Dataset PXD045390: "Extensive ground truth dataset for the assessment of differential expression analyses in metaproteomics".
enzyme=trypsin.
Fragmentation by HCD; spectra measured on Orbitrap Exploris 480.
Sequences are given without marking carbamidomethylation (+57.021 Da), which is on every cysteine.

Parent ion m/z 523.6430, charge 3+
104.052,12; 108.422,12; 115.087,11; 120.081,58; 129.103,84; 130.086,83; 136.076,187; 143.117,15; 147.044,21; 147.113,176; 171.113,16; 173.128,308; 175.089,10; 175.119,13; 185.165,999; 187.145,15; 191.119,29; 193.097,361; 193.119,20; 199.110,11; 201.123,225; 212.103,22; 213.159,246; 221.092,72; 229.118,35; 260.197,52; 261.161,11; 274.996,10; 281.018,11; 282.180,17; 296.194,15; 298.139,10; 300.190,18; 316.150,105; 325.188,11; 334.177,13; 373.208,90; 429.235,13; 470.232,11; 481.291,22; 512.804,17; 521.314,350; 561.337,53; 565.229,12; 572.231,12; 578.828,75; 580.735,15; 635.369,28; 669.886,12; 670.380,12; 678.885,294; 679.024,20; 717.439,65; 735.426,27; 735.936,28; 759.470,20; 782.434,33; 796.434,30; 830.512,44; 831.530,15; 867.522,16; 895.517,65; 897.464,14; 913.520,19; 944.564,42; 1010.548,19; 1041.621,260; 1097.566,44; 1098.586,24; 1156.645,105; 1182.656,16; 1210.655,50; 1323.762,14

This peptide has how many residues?
Its length is 14 residues.

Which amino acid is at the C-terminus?
K, lysine.

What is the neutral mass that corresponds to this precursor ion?
1567.907 Da, where the mass equals 3 times (m/z − 1.00728).

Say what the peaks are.
m/z 120.081: imm F
m/z 129.103: y1-H2O
m/z 130.086: y1-NH3
m/z 147.113: y1
m/z 173.128: int. IS-CO
m/z 185.165: a2
m/z 201.123: int. IS
m/z 212.103: int. PN
m/z 213.159: b2
m/z 229.118: int. LD
m/z 260.197: y2
m/z 261.161: int. FI
m/z 282.180: b3-H2O
m/z 298.139: int. SLD-H2O
m/z 300.190: b3
m/z 316.150: int. SLD
m/z 325.188: int. PNI
m/z 429.235: int. ISLD
m/z 481.291: int. PNIR
m/z 512.804: y9-NH3 2+
m/z 521.314: y9 2+
m/z 561.337: y5
m/z 578.828: y10 2+
m/z 635.369: y11 2+
m/z 678.885: y12 2+
m/z 717.439: y6
m/z 735.426: y13 2+
m/z 944.564: y8
m/z 1041.621: y9
m/z 1156.645: y10

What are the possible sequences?
VISLDPNIRPGFIK
ID confidence: 0.99